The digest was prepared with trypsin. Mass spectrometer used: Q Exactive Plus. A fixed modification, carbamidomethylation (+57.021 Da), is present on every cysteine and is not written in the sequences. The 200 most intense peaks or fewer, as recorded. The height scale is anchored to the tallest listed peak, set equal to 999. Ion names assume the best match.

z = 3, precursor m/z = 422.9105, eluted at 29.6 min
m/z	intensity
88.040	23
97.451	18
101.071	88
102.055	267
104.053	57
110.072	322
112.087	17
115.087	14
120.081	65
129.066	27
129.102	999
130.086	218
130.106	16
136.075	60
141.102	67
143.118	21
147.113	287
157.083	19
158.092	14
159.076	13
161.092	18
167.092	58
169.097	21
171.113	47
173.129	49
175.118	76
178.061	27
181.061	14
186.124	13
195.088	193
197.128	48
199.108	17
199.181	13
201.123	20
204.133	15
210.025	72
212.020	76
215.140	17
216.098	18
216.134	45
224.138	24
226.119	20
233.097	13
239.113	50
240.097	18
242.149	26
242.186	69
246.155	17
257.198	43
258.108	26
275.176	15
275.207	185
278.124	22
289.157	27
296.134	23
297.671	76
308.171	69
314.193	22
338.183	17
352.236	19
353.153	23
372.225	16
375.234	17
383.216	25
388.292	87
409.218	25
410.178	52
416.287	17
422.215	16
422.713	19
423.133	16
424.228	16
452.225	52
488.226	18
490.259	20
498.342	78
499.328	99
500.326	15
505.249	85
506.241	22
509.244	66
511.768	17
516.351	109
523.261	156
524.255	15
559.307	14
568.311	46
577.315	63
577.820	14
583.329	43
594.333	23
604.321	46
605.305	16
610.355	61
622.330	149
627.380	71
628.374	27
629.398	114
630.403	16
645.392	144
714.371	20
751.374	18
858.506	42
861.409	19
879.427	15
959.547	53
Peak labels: 129.102 (y1-H2O), 110.072 (Imm-H), 147.113 (y1), 102.055 (Imm-E), 130.086 (y1-NH3), 275.207 (y2), 523.261 (b5), 622.330 (b6), 645.392 (y5), 516.351 (y4), 499.328 (y4-NH3), 101.071 (Imm-Q), 388.292 (y3), 505.249 (b5-H2O), 498.342 (y4-H2O), 627.380 (y5-H2O), 308.171 (b3), 577.315 (y10^2), 959.547 (y8), 452.225 (internal HTNV), 410.178 (internal GHTN), 171.113 (b2), 604.321 (b6-H2O), 568.311 (y10-H2O^2), 257.198 (y2-H2O), 858.506 (y7), 409.218 (b4), 296.134 (internal GHT), 594.333 (a6), 314.193 (y5-H2O^2), 278.124 (internal GHT-H2O), 143.118 (a2), 751.374 (b7), 605.305 (b6-NH3), 130.106 (y1-H2O 13C), 879.427 (b8), 577.820 (y10^2 13C)
Shortlist:
  LGHTNVEQIKK (prob. 0.99)
Calculated monoisotopic mass: 1265.7092 Da; Matched intensity: 64%; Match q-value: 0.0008; Measured neutral mass: 1265.710 Da; Cleavage: one end was not made by the enzyme; Order not fixed by the main ion series: none